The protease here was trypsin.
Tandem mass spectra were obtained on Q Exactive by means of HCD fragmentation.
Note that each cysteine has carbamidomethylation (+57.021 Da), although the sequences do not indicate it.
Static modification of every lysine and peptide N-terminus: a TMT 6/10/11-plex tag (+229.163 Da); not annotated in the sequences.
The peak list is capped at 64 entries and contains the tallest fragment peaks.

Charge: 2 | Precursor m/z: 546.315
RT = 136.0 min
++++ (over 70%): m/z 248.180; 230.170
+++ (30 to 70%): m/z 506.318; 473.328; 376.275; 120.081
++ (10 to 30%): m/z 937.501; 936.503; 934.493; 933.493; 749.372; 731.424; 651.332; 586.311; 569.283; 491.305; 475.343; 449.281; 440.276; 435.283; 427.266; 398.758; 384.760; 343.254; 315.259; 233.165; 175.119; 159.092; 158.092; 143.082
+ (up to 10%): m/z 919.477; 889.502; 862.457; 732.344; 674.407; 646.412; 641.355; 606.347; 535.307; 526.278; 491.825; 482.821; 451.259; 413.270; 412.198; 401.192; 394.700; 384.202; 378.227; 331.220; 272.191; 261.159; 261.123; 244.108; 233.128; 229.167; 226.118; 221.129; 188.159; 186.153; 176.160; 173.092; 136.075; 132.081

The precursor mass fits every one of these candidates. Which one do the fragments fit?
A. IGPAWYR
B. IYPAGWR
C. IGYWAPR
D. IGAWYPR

Answer: B (IYPAGWR).

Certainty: 98%
Fragment ions:
* 175.119 = y1
* 586.311 = y5
* 749.372 = y6
* 343.254 = b1
* 506.318 = b2
* 674.407 = b4
* 731.424 = b5
* 158.092 = y1-NH3
* 401.192 = y3-NH3
* 569.283 = y5-NH3
* 732.344 = y6-NH3
* 315.259 = a1
* 646.412 = a4
* 226.118 = int PAG
* 412.198 = int PAGW
* 136.075 = immonium Y
* 159.092 = immonium W
* 230.170 = tag ion